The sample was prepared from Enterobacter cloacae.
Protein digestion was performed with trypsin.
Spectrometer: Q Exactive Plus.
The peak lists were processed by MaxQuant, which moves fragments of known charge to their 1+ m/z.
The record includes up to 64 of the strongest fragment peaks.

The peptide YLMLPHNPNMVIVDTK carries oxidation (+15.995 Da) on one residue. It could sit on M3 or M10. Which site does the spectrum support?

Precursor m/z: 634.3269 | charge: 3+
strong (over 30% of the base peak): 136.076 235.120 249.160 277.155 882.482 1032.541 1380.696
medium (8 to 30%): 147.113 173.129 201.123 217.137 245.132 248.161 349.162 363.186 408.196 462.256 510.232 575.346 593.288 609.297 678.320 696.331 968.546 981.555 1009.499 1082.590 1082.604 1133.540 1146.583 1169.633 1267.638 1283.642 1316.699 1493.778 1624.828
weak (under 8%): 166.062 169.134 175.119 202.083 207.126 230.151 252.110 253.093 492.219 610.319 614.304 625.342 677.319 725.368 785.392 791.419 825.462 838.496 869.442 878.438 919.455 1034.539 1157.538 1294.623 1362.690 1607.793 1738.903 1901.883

Compatible with y9 at 1032.541, y10 at 1146.583 and y12 at 1380.696: M10. Not compatible: M3. Result: site M10, YLMLPHNPNM(+15.99)VIVDTK.

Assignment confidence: very strong
Peak annotations: 136.076 Imm-Y, 249.160 a2, 1380.696 y12, 277.155 b2, 235.120 internal PH, 1032.541 y9, 248.161 y2, 1316.699 y12-CH4SO, 1146.583 y10, 1283.642 y11, 968.546 y9-CH4SO, 349.162 internal PHN, 1624.828 y14, 1082.590 y10-CH4SO, 363.186 y3, 147.113 y1, 462.256 y4, 217.137 internal LM-CO, 1493.778 y13, 575.346 y5, 408.196 b3, 245.132 internal LM, 252.110 internal HN, 1362.690 y12-H2O, 1607.793 y14-NH3, 207.126 internal PH-CO, 869.442 b7, 230.151 y2-H2O